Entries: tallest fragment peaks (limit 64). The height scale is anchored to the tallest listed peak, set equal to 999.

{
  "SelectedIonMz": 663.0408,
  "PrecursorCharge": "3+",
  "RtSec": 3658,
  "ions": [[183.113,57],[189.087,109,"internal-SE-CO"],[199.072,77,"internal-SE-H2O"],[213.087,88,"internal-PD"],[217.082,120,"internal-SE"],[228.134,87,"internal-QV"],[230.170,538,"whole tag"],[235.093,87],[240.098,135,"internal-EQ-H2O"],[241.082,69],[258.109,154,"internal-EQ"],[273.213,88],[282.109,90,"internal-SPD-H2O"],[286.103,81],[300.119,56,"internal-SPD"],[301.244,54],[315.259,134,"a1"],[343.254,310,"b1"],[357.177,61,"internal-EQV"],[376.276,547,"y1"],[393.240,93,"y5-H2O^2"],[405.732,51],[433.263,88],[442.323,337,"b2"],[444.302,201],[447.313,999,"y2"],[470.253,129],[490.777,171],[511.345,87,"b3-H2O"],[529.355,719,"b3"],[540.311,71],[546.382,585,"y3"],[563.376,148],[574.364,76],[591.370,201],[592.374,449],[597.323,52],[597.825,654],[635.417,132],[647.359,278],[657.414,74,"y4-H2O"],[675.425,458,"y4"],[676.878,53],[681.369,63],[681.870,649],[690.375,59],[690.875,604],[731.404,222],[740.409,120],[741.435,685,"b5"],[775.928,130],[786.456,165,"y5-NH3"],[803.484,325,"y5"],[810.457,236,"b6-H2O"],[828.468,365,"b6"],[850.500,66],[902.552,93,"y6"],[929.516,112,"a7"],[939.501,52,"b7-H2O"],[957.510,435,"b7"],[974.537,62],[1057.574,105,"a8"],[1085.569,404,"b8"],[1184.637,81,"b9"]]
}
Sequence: [TMT6plex]-LVSPDSEQVQEVAK[TMT6plex]
Estimated probability: 99%
Theoretical neutral mass: 1986.1039 Da | Mass error: -1.7 ppm | Explained intensity: 63% | From protein: Grik, isoform C (Grik, A0A0B4KHJ0) | Organism: Drosophila melanogaster | Order not shown by the fragments: P4-D5

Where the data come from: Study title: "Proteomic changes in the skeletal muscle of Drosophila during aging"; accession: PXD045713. Organism: Drosophila melanogaster. Conditions of this sample: run type: fraction series; strain: w1118; material: thorax (skeletal muscle), male; mixed conditions: age 1 week and 8 weeks; fraction: 13. Proteins were proteolysed with trypsin. Acquired on Orbitrap Fusion with HCD.